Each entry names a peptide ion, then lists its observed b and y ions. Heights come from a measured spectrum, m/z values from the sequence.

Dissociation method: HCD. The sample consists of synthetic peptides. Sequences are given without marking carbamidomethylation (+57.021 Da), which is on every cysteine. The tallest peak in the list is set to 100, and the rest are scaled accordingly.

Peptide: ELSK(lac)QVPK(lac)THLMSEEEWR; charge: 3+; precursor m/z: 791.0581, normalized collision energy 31
-----
175.119 ... 7 y1
243.134 ... 9 b2
310.145 ... 1 y4++
330.166 ... 2 b3
361.198 ... 12 y2
490.241 ... 3 y3
530.282 ... 2 b4
608.774 ... 4 y9++
619.283 ... 4 y4
658.341 ... 2 b5
659.298 ... 4 y10++
703.388 ... 1 b11++
748.326 ... 2 y5
757.409 ... 1 b6
759.356 ... 4 y11++
807.883 ... 100 y12++
835.358 ... 11 y6
857.417 ... 30 y13++
921.446 ... 6 y14++
966.399 ... 10 y7
1021.504 ... 5 y15++
1054.578 ... 1 b8
1065.020 ... 7 y16++
1079.483 ... 7 y8
1216.542 ... 8 y9
1317.589 ... 10 y10
1517.705 ... 1 y11
1536.809 ... 1 b12
1614.758 ... 9 y12
1713.827 ... 1 y13
1841.885 ... 1 y14
-----

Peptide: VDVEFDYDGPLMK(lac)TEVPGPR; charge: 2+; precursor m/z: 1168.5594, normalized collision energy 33
-----
175.119 ... 26 y1
215.103 ... 39 b2
272.172 ... 12 y2
314.171 ... 20 b3
329.193 ... 5 y3
426.246 ... 100 y4
443.214 ... 11 b4
525.314 ... 37 y5
654.357 ... 13 y6
755.405 ... 34 y7
955.521 ... 34 y8
1086.561 ... 25 y9
1296.698 ... 29 y11
1353.719 ... 78 y12
1468.746 ... 33 y13
1631.810 ... 18 y14
1746.837 ... 11 y15
1893.905 ... 7 y16
-----

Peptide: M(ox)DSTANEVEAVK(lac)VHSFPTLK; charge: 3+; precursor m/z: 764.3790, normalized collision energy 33
-----
147.113 ... 50 y1
260.197 ... 32 y2
263.070 ... 100 b2
350.102 ... 21 b3
361.245 ... 5 y3
415.232 ... 10 y7++
451.149 ... 4 b4
458.297 ... 52 y4
564.824 ... 10 y9++
605.366 ... 17 y5
614.358 ... 11 y10++
649.877 ... 11 y11++
692.398 ... 29 y6
714.398 ... 19 y12++
763.932 ... 13 y13++
765.272 ... 4 b7
828.454 ... 7 y14++
829.457 ... 69 y7
885.475 ... 17 y15++
920.994 ... 10 y16++
928.525 ... 40 y8
971.518 ... 9 y17++
1015.034 ... 4 y18++
1128.641 ... 56 y9
1163.489 ... 5 b11
1227.710 ... 21 y10
1298.747 ... 29 y11
1427.789 ... 39 y12
1526.858 ... 14 y13
-----

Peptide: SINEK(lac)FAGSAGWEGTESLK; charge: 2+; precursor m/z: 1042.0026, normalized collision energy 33
-----
147.113 ... 36 y1
201.123 ... 77 b2
260.197 ... 12 y2
315.166 ... 34 b3
347.229 ... 27 y3
444.209 ... 100 b4
476.271 ... 13 y4
577.319 ... 7 y5
634.341 ... 60 y6
644.325 ... 9 b5
763.383 ... 27 y7
949.463 ... 13 y8
1006.484 ... 35 y9
1077.521 ... 26 y10
1164.553 ... 21 y11
1221.575 ... 63 y12
1292.612 ... 49 y13
1439.680 ... 27 y14
-----

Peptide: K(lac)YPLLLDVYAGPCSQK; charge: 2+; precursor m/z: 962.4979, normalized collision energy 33
-----
147.113 ... 15 y1
275.171 ... 8 y2
362.203 ... 32 y3
364.187 ... 75 b2
461.239 ... 33 b3
574.324 ... 24 b4
676.308 ... 100 y6
687.408 ... 21 b5
800.492 ... 6 b6
-----

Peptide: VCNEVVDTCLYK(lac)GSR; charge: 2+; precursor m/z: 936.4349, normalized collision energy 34
-----
175.119 ... 100 y1
319.172 ... 53 y3
519.289 ... 37 y4
682.352 ... 51 y5
795.436 ... 22 y6
-----

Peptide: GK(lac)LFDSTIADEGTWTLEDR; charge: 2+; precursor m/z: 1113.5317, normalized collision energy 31
-----
175.119 ... 27 y1
258.145 ... 100 b2
290.146 ... 12 y2
371.229 ... 94 b3
419.188 ... 8 y3
518.297 ... 4 b4
532.273 ... 13 y4
633.320 ... 35 y5
633.324 ... 35 b5
720.356 ... 3 b6
797.373 ... 1 y14++
797.375 ... 1 b14++
819.400 ... 11 y6
821.404 ... 10 b7
920.447 ... 2 y7
977.469 ... 12 y8
1106.511 ... 27 y9
1221.538 ... 30 y10
1292.575 ... 65 y11
1306.616 ... 4 b12
1405.659 ... 19 y12
1506.707 ... 13 y13
1593.739 ... 23 y14
1593.743 ... 23 b14
1708.766 ... 13 y15
1855.834 ... 15 y16
-----

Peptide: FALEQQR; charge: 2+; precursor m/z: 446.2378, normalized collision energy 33
-----
175.119 ... 16 y1
219.113 ... 31 b2
303.178 ... 7 y2
332.197 ... 2 b3
337.185 ... 3 y5++
431.236 ... 31 y3
560.279 ... 52 y4
673.363 ... 100 y5
744.400 ... 51 y6
-----

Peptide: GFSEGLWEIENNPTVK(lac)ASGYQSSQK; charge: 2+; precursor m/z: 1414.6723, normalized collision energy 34
-----
147.113 ... 5 y1
205.097 ... 5 b2
275.171 ... 6 y2
292.129 ... 9 b3
362.203 ... 20 y3
421.172 ... 4 b4
449.235 ... 36 y4
478.193 ... 4 b5
577.294 ... 24 y5
591.277 ... 9 b6
726.870 ... 2 y13++
740.357 ... 15 y6
777.357 ... 15 b7
797.379 ... 42 y7
884.411 ... 70 y8
906.399 ... 16 b8
937.452 ... 7 b16++
955.448 ... 78 y9
1019.483 ... 9 b9
1148.526 ... 4 b10
1155.564 ... 100 y10
1254.632 ... 19 y11
1262.569 ... 3 b11
1355.680 ... 8 y12
1376.612 ... 3 b12
1452.733 ... 79 y13
1566.776 ... 13 y14
1680.819 ... 9 y15
1809.861 ... 10 y16
1922.945 ... 4 y17
-----

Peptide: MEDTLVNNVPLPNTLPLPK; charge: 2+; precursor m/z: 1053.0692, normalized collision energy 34
-----
147.113 ... 16 y1
244.166 ... 44 y2
261.090 ... 10 b2
376.117 ... 18 b3
454.302 ... 56 y4
477.165 ... 13 b4
567.386 ... 9 y5
590.249 ... 10 b5
689.317 ... 6 b6
879.530 ... 44 y8
1016.472 ... 7 b9
1089.667 ... 100 y10
1188.735 ... 10 y11
1323.661 ... 11 b12
1416.821 ... 16 y13
-----

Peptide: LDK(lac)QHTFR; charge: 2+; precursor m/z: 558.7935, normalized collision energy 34
-----
175.119 ... 29 y1
229.118 ... 13 b2
280.651 ... 5 y4++
322.187 ... 27 y2
344.680 ... 1 y5++
423.235 ... 55 y3
429.234 ... 27 b3
444.738 ... 51 y6++
502.251 ... 56 y7++
557.293 ... 5 b4
560.294 ... 100 y4
688.353 ... 72 y5
694.352 ... 5 b5
795.400 ... 3 b6
888.469 ... 43 y6
942.468 ... 2 b7
1003.496 ... 53 y7
-----

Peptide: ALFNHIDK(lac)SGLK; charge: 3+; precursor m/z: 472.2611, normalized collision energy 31
-----
147.113 ... 26 y1
159.113 ... 1 y3++
185.128 ... 32 b2
260.197 ... 3 y2
292.153 ... 1 b5++
317.218 ... 10 y3
404.250 ... 18 y4
406.208 ... 1 b7++
485.272 ... 77 y8++
542.293 ... 33 y9++
583.299 ... 2 b5
604.366 ... 13 y5
615.828 ... 100 y10++
672.370 ... 23 y11++
696.383 ... 1 b6
719.393 ... 37 y6
811.410 ... 1 b7
832.477 ... 30 y7
969.536 ... 12 y8
1083.579 ... 3 y9
-----